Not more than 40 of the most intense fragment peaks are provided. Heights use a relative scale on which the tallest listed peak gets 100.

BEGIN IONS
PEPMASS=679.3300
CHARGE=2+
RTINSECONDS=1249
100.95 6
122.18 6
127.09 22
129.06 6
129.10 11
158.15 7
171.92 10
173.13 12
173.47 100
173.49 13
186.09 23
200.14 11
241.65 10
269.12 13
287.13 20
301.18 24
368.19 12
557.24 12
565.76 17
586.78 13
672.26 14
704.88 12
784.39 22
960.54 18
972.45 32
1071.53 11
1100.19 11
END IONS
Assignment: GQTVGMGTTHSPGK
How sure: fairly confident
Precursor error: -0.1 ppm
Intensity explained: 41%
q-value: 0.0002
Order not shown by the fragments: G1-Q2, G5-M6, G7-S11, P12-K14
Marked peaks:
mz,ion
972.45,y10
301.18,y3
186.09,b2
784.39,y8
287.13,b3
586.78,y12 2+
269.12,b3-H2O
368.19,b4-H2O
557.24,b6-NH3
129.10,y1-H2O
1071.53,y11

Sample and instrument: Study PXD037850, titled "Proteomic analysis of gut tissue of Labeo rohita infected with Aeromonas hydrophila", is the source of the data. organism=Labeo rohita. Sample conditions: material: intestine tissue; treatment: vehicle (PBS injection); time: 48 hours post infection. Protease used: trypsin. Measured on Orbitrap Fusion (HCD).